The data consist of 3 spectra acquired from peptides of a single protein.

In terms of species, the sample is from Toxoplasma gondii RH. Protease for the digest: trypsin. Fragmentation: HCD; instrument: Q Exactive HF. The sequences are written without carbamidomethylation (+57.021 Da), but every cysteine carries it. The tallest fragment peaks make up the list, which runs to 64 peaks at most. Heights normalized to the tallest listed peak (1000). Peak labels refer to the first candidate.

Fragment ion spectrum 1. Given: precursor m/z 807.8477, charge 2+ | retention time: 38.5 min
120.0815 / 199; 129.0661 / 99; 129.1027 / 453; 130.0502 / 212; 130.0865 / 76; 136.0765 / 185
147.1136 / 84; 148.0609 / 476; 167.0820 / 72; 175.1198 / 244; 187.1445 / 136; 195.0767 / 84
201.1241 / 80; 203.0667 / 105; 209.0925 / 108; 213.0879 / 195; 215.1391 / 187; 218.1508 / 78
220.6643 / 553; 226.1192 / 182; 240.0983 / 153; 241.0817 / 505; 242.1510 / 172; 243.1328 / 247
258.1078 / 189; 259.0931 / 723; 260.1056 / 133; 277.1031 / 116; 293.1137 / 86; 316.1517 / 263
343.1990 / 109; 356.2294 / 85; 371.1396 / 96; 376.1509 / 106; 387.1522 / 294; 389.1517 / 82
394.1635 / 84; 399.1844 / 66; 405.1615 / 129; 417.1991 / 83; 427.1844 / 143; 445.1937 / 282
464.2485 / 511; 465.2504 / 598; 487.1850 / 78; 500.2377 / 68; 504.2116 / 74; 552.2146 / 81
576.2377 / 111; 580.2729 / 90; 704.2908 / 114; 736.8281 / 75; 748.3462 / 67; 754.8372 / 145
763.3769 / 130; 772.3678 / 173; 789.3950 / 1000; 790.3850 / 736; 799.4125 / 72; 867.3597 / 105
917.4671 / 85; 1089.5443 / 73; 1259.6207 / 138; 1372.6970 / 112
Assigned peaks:
* 148.06 = y1
* 277.10 = y2
* 405.16 = y3
* 748.35 = y6
* 203.07 = b2
* 316.15 = b3
* 445.19 = b4
* 576.24 = b5
* 704.29 = b6
* 867.36 = b7
* 130.05 = y1-H2O
* 259.09 = y2-H2O
* 387.15 = y3-H2O
* 500.24 = y4-H2O
* 427.18 = b4-H2O
* 417.20 = a4
* 343.20 = int. TLQ
* 371.14 = int. EMQ-H2O
* 376.15 = int. YET-H2O
* 389.15 = int. EMQ
* 394.16 = int. YET
* 552.21 = int. EMQY
* 136.08 = Imm-Y
Sequences that fit:
  SDLEMQYETLQEE, 0.99

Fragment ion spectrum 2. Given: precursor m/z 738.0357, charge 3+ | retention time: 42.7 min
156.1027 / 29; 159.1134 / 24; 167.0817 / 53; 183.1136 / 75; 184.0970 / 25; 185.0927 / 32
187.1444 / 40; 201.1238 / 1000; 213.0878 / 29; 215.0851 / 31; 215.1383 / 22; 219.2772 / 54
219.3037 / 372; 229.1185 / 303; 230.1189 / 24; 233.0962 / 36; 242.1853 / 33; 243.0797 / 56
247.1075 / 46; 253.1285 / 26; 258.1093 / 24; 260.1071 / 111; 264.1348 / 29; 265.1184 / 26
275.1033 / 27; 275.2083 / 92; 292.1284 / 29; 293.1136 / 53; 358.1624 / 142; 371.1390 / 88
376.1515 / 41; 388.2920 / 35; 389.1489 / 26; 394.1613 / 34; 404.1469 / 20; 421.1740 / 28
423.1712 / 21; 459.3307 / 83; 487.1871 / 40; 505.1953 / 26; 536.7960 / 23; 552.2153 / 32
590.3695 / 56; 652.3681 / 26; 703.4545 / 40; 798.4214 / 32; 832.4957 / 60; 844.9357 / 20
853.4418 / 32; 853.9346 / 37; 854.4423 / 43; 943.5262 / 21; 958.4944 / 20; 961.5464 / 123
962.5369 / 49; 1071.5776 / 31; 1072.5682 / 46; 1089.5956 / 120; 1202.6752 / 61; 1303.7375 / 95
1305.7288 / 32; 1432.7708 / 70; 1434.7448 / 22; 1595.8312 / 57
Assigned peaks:
* 275.21 = y2
* 388.29 = y3
* 459.33 = y4
* 590.37 = y5
* 703.45 = y6
* 832.50 = y7
* 961.55 = y8
* 1089.60 = y9
* 1202.68 = y10
* 1303.74 = y11
* 652.37 = y11²⁺
* 1432.77 = y12
* 1595.83 = y13
* 798.42 = y13²⁺
* 229.12 = b2
* 358.16 = b3
* 943.53 = y8-H2O
* 1071.58 = y9-H2O
* 1072.57 = y9-NH3
* 853.44 = y14-H2O²⁺
* 853.93 = y14-NH3²⁺
* 201.12 = a2
* 187.14 = int. TL-CO
* 215.14 = int. TL
* 242.19 = int. LK
* 258.11 = int. QE
* 260.11 = int. MQ
* 264.13 = int. QY-CO
* 265.12 = int. YE-CO
* 275.10 = int. YE-H2O
* 292.13 = int. QY
* 293.11 = int. YE
* 371.14 = int. EMQ-H2O
* 376.15 = int. YET-H2O
* 389.15 = int. EMQ
* 394.16 = int. YET
* 421.17 = int. QYE
* 423.17 = int. MQY
* 552.22 = int. EMQY
* 854.44 = y14-NH3²⁺ M+1
Sequences that fit:
  DLEMQYETLQEELMALKK, 0.99

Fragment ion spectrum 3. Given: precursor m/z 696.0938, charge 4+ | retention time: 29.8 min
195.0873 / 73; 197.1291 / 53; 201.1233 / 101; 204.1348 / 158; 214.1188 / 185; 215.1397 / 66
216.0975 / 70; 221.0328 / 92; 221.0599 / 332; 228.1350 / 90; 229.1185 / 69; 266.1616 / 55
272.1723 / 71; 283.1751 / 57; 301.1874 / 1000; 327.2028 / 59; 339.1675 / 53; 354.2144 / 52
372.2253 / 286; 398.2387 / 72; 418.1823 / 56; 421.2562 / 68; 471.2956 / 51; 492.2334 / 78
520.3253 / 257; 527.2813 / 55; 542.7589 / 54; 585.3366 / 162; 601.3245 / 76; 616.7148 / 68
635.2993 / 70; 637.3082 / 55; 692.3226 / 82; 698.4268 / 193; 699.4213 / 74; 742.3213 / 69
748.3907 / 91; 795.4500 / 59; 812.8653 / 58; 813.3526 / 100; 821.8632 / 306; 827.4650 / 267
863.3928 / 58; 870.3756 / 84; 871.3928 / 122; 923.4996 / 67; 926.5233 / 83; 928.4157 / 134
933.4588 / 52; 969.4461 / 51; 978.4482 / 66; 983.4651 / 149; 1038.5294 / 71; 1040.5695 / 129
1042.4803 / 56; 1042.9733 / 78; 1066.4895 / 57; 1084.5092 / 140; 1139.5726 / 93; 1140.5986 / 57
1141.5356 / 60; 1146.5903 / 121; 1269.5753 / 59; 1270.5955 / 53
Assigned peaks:
* 204.13 = y2
* 301.19 = y3
* 372.23 = y4
* 471.30 = y5
* 585.34 = y6
* 698.43 = y7
* 827.47 = y8
* 926.52 = y9
* 1040.57 = y10
* 266.16 = b2
* 742.32 = b6
* 870.38 = b7
* 983.47 = b8
* 492.23 = b8²⁺
* 1084.51 = b9
* 542.76 = b9²⁺
* 1141.54 = b10
* 1269.58 = b11
* 635.30 = b11²⁺
* 692.32 = b12²⁺
* 821.86 = b15²⁺
* 871.39 = b16²⁺
* 928.42 = b17²⁺
* 1042.48 = b19²⁺
* 283.18 = y3-H2O
* 354.21 = y4-H2O
* 1066.49 = b9-H2O
* 812.87 = b15-H2O²⁺
* 813.35 = b15-NH3²⁺
* 969.45 = b18-NH3²⁺
* 197.13 = int. LT-H2O
* 201.12 = int. VE-CO
* 214.12 = int. VN
* 215.14 = int. LT
* 216.10 = int. SQ
* 228.14 = int. IN
* 229.12 = int. VE
* 327.20 = int. INV
* 398.24 = int. INVA
* 1042.97 = b19²⁺ M+1
Sequences that fit:
  HKEEMSQLTGQNSGDVNVEINVAPGK, 0.99

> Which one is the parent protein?
Keratin, type I cytoskeletal 9 (KRT9, P35527, Homo sapiens).

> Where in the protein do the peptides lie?
SDLEMQYETLQEE (272-284), DLEMQYETLQEELMALKK (273-290), HKEEMSQLTGQNSGDVNVEINVAPGK (292-317).

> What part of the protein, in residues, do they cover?
45 of 623 amino acid residues (7%).